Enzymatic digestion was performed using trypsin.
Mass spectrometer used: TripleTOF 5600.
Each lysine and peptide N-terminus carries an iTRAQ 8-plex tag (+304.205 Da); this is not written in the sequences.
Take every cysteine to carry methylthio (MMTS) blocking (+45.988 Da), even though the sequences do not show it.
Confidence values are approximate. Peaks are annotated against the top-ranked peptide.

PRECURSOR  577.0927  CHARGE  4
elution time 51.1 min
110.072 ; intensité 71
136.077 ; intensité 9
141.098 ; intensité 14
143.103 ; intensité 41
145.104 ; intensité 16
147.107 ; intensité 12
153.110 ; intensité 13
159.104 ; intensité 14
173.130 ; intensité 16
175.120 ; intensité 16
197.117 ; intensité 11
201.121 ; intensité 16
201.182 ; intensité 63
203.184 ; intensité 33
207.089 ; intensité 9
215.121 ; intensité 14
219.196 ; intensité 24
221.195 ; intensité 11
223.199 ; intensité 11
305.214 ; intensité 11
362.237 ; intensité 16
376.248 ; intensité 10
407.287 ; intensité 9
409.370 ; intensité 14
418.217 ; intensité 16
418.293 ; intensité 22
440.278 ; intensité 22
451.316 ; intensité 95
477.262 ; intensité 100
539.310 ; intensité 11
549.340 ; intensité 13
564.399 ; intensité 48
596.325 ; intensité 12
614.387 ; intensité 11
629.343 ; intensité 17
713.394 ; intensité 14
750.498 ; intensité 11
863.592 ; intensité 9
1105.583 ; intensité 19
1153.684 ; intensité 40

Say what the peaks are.
110.072 (immonium H) | 305.214 (cleaved tag) | 362.237 (b1) | 451.316 (y1) | 477.262 (b2) | 564.399 (y2) | 750.498 (y4) | 863.592 (y5) | 1105.583 (b7)

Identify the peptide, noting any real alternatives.
GDVREPFHSILSVLK
Match confidence: firm

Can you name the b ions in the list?
b1, b2 and b7.

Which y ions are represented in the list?
y1, y2, y4 and y5.

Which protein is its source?
NAD(P)H-hydrate epimerase (NAXE, Q8NCW5), residues 194 to 208.

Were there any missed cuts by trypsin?
1, on the C-terminal side of R4.